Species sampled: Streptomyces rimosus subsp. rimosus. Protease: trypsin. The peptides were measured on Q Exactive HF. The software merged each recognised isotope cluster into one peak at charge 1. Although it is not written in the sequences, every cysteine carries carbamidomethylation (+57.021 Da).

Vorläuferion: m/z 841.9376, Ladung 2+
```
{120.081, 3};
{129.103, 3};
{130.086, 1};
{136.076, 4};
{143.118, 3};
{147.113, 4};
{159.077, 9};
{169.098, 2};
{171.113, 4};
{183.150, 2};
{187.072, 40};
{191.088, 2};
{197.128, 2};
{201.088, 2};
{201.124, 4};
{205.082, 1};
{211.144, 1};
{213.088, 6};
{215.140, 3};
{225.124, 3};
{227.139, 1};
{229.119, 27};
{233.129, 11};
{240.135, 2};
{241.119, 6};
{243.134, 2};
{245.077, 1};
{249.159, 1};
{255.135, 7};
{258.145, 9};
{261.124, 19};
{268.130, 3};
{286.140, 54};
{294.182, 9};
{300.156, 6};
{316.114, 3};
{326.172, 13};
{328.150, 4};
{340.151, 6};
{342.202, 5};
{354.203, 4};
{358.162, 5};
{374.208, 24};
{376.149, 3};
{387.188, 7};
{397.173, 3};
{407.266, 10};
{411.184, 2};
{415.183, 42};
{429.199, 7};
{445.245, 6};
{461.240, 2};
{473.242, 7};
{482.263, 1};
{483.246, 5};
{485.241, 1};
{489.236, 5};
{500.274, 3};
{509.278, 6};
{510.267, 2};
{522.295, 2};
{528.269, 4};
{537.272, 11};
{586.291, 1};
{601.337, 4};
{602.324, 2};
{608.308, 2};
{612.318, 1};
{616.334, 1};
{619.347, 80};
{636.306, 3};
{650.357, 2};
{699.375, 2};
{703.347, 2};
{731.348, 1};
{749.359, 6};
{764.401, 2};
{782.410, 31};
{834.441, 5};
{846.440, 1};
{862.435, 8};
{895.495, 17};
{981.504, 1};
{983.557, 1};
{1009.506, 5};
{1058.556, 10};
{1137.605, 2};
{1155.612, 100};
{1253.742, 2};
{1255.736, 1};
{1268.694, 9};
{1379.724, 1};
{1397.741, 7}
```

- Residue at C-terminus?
  It is lysine (K).

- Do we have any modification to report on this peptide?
  No reportable modification.

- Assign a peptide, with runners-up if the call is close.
    DAVELPYLYPDLFK (high)

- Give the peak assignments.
  y9 (1155.61) | y5 (619.35) | b3 (286.14) | b4 (415.18) | b2 (187.07) | y6 (782.41) | int. VE (229.12) | int. LPY (374.21) | int. PY (261.12) | y7 (895.50) | int. PDL (326.17) | int. PY-CO (233.13) | int. PYLY (537.27) | y8 (1058.56) | y3 (407.27) | a2 (159.08) | a3 (258.15) | y10 (1268.69) | y2 (294.18) | y11 (1397.74) | a4 (387.19) | int. PDLF (473.24) | int. AVE (300.16) | int. PD (213.09) | int. VEL (342.20) | int. LYPD (489.24) | int. AV (171.11) | b5 (528.27) | y1 (147.11) | imm Y (136.08) | int. VE-CO (201.12) | y5-H2O (601.34) | a5 (500.27) | y1-H2O (129.10) | b3-H2O (268.13) | int. EL-H2O (225.12) | int. EL-CO (215.14) | int. YPD (376.15) | b4-H2O (397.17) | int. AV-CO (143.12) | imm F (120.08) | y6-H2O (764.40) | y4 (522.30) | y11(2+) (699.38) | y9-H2O (1137.61) | y5-NH3 (602.32) | int. EL (243.13) | int. LP-CO (183.15) | y11-H2O (1379.72) | y1-NH3 (130.09) | int. LP (211.14)

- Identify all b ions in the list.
  b2, b3, b4 and b5.

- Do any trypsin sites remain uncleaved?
  None were missed.

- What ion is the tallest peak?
  The annotation at m/z 1155.612 is y9, which stands for the last 9 residues (PYLYPDLFK), charge 1+.

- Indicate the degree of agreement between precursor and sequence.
  The deviation from the calculated m/z of 841.9374 is +0.2 ppm.